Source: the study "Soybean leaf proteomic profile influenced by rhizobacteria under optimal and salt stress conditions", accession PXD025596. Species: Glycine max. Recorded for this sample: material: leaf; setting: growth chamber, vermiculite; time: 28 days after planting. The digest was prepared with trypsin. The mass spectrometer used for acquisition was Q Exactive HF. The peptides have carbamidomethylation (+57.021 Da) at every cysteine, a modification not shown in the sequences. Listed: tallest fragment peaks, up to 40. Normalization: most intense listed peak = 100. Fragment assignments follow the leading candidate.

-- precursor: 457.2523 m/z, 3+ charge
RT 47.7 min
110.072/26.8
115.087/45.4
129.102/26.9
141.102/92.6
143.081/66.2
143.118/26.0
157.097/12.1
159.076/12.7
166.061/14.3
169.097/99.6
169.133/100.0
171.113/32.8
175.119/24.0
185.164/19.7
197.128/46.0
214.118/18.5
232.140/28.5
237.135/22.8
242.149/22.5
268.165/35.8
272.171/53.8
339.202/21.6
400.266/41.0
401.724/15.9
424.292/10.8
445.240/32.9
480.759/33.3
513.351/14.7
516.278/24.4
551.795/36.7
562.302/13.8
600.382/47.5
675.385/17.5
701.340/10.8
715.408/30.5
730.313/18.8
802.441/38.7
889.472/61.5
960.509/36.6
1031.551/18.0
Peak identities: {"internal AA-28": 115.09, "a2": 141.10, "internal AA": 143.08, "internal VA-28": 143.12, "internal AS": 159.08, "b2": 169.10, "internal PV-28": 169.13, "internal VA": 171.11, "y1": 175.12, "internal PV": 197.13, "internal AAA": 214.12, "internal VAA": 242.15, "b3": 268.17, "y2": 272.17, "b4": 339.20, "y3": 400.27, "y7^2": 401.72, "y8^2": 445.24, "y9^2": 480.76, "y4": 513.35, "y10^2": 516.28, "y11^2": 551.80, "y5": 600.38, "y6": 715.41, "y7": 802.44, "y8": 889.47, "y9": 960.51, "y10": 1031.55}
Proposed peptide: APVAAASSDSIKPR
Estimated probability: 0.99
PTMs: none | Calculated mass: 1368.7361 Da | Precursor error: -0.8 ppm | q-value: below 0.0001 | Precursor neutral mass: 1368.735 Da | Residues whose order the peaks leave open: A1-P2